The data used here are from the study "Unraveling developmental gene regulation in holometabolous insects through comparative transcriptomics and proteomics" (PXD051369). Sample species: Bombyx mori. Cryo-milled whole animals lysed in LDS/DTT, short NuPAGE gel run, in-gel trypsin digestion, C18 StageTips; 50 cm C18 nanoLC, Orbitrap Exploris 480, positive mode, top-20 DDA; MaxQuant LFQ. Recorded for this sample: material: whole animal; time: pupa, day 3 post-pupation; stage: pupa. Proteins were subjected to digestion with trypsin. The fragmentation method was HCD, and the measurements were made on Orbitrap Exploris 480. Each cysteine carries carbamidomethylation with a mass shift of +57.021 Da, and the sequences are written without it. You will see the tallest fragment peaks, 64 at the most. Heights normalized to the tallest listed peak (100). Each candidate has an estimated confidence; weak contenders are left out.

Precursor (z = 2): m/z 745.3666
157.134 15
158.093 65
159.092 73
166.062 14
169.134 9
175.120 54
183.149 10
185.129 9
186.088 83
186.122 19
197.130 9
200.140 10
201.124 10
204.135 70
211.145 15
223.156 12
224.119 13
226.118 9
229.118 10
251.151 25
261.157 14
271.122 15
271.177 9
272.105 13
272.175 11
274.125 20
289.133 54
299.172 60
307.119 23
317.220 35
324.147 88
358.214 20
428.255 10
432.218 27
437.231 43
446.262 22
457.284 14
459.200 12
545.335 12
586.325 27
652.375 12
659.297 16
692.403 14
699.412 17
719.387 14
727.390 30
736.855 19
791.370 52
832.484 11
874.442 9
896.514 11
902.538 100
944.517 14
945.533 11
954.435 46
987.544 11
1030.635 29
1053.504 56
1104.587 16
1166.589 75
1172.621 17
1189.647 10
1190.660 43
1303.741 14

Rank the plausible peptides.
{"WHLVYPFDAADR": "very strong"}

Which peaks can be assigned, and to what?
b2 at 324.147 | y10 at 1166.589 | imm W at 159.092 | y1-NH3 at 158.093 | y9 at 1053.504 | y1 at 175.120 | y7 at 791.370 | y8 at 954.435 | b3 at 437.231 | y4 at 432.218 | precursor-NH3++ at 736.855

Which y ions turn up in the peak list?
y1, y4, y7, y8, y9 and y10.

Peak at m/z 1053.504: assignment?
The ion at m/z 1053.504 is y9, corresponding to the last 9 residues (VYPFDAADR), charge 1+.